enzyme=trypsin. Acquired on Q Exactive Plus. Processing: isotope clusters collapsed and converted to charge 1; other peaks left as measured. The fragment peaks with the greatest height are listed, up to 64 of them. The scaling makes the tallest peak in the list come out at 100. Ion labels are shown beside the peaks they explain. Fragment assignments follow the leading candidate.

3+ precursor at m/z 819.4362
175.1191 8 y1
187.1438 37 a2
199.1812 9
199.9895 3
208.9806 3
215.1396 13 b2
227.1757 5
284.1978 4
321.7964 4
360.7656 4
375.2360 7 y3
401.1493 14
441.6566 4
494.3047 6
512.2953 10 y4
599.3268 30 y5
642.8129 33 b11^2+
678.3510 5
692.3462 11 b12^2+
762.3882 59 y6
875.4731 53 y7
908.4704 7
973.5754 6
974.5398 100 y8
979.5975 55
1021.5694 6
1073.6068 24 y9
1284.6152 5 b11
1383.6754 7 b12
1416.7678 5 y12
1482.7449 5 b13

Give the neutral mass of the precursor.
2455.287 Da, from (m/z − 1.00728) × 3.

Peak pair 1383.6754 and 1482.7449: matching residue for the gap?
Difference 99.0695, in line with valine (V) (residue mass 99.0684).

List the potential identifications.
1. TIKFHGQEVEDVVVLYSHTVR: 99%

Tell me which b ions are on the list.
b2, b11, b12 and b13.

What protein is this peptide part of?
Uncharacterized protein (NVIE_024610, A0A060HJI5), residues 12 to 32.